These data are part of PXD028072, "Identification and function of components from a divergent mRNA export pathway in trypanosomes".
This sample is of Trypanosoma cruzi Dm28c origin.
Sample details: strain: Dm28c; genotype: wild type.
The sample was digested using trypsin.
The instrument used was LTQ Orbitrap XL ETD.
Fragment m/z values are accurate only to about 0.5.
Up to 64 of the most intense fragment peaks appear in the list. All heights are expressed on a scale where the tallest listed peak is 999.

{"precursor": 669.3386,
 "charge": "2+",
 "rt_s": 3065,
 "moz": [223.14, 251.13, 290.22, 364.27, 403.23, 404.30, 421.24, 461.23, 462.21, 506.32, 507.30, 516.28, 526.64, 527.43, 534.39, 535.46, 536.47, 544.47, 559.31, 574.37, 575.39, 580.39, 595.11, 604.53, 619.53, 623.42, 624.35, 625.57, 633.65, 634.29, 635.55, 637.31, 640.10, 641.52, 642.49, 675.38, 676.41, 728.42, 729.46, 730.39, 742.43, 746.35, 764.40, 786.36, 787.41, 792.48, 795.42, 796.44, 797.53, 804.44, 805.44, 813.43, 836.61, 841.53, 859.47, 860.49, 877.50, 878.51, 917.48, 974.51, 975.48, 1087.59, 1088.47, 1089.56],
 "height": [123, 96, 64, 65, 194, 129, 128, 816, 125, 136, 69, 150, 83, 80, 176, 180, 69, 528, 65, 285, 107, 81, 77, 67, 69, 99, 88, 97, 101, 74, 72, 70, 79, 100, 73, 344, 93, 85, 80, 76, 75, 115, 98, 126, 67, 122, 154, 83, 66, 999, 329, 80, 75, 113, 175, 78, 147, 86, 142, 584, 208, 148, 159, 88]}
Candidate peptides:
1. SYLGIETLGNDR (0.99)
Modifications: none
Elemental formula: C57H92N16O21
Monoisotopic mass: 1336.6623 Da
Precursor error: +0.3 ppm
Share of listed intensity explained: 67%
Bonds covered: 8 of 11
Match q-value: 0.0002
Protein's organism: Trypanosoma cruzi
Peak identities: a2 at 223.14; b2 at 251.13; y2 at 290.22; b3 at 364.27; b4-H2O at 403.23; b4 at 421.24; y4 at 461.23; y4 iso1 at 462.21; a5 at 506.32; b5-H2O at 516.28; b5 at 534.39; y10^2 at 544.47; y5 at 574.37; y5 iso1 at 575.39; y6 at 675.38; y6 iso1 at 676.41; b7-H2O at 746.35; b7 at 764.40; y7-H2O at 786.36; y7 at 804.44; y7 iso1 at 805.44; b8-H2O at 859.47; b8 at 877.50; b8 iso1 at 878.51; y8 at 917.48; y9 at 974.51; y9 iso1 at 975.48; y10 at 1087.59